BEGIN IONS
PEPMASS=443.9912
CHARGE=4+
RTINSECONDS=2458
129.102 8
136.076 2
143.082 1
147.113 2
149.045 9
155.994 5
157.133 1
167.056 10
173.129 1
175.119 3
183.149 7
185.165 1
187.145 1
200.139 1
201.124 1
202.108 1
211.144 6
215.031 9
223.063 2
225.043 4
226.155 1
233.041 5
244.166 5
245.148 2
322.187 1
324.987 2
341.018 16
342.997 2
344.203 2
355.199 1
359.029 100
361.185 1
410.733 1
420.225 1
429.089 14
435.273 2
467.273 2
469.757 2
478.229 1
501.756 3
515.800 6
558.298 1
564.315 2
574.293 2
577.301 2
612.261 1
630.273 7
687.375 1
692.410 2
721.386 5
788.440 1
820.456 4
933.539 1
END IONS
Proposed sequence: AKEEGDLPLVGYKEPK (prob. 99%)
Precursor error: +0.0 ppm
Backbone bonds with an ion: 8 of 15
Taxon: Ectocarpus siliculosus
Order not shown by the fragments: A1-K2, E3-D6, G11-E14
Assignments: 129.10 -> y1-H2O; 136.08 -> imm Y; 147.11 -> y1; 200.14 -> b2; 226.16 -> y2-H2O; 244.17 -> y2; 344.20 -> y9^3; 355.20 -> y3-H2O; 410.73 -> y7^2; 467.27 -> y8^2; 515.80 -> y9^2; 612.26 -> b6-H2O; 630.27 -> b6; 721.39 -> y6; 820.46 -> y7; 933.54 -> y8

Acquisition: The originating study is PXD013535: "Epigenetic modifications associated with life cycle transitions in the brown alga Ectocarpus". This sample is of Ectocarpus siliculosus origin. Recorded for this sample: strain: Ec32; material: histones from isolated nuclei; extract: acid-extracted histones, SDS-PAGE gel band, protease digest. Proteins were proteolysed with trypsin. Mass spectrometer Q Exactive HF-X, fragmentation HCD.